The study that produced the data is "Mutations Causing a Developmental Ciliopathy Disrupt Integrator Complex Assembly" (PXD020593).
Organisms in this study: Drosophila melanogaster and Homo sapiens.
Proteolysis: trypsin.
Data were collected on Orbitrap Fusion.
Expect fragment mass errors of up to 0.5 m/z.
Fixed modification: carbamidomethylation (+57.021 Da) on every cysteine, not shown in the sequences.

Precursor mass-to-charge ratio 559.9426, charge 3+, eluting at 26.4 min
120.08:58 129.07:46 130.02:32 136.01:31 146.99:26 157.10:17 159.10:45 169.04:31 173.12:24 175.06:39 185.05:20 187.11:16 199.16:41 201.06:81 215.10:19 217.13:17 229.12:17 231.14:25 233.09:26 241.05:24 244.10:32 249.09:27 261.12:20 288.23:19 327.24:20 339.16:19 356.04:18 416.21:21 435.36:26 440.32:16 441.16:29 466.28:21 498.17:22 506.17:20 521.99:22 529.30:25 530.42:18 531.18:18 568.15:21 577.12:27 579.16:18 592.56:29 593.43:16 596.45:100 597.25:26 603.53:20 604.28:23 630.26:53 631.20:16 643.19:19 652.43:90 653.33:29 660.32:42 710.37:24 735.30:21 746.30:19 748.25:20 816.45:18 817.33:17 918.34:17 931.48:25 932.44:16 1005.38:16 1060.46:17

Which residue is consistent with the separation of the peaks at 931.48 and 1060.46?
It works out to 128.98, which fits glutamate (E) (residue mass 129.04).

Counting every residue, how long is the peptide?
A total of 13 residues.

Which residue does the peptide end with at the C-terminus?
Lysine [K].

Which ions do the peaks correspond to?
y1-H2O (129.07), y1 (146.99), Imm-W (159.10), b2-H2O (241.05), b3-H2O (356.04), y3 (416.21), y7++ (466.28), y4 (529.30), y9++ (596.45), y5 (630.26), y5 isotope (631.20), y11++ (710.37), y6 (816.45), y7 (931.48), y7 isotope (932.44), y8 (1060.46)

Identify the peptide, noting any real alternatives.
1. EEDIMEDWTIIRK (99%)